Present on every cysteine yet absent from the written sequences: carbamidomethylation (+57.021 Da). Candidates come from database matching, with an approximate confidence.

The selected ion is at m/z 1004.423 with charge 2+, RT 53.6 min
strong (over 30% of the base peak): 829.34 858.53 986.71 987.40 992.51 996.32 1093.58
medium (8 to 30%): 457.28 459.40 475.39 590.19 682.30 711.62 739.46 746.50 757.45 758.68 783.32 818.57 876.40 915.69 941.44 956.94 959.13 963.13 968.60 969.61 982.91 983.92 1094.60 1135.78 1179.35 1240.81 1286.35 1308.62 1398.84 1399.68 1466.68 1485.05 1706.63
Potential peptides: {"CAAFCSAFTYFGTEYGR": "good"}
Modified residues: only the fixed ones; Calculated monoisotopic mass: 2006.8291 Da; Cleavages seen: 6 of 16; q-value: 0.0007; Precursor neutral mass: 2006.831 Da; Residues whose order the peaks leave open: C1-C5, S6-A7, G12-R17
Interpreted peaks: [(682.30, "y6+"), (829.34, "y7+"), (915.69, "y16-H2O++ or b8+"), (992.51, "y8+"), (996.32, "precursor-NH3++"), (1093.58, "y9+"), (1094.60, "y9+ M+1"), (1179.35, "b10+"), (1240.81, "y10+"), (1308.62, "b11-H2O+"), (1398.84, "y12+"), (1466.68, "b13-H2O+")]

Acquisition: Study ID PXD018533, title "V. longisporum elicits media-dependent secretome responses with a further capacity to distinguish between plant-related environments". The analysed material came from Verticillium longisporum. The sample: strain: Vl43; material: culture supernatant (exoproteome); medium: simulated xylem medium; time: 4 days in test medium after 4 days pre-culture. Digestion: trypsin. Fragment spectra were generated by CID and measured on LTQ Orbitrap Velos. Fragment tolerance: 0.5 m/z.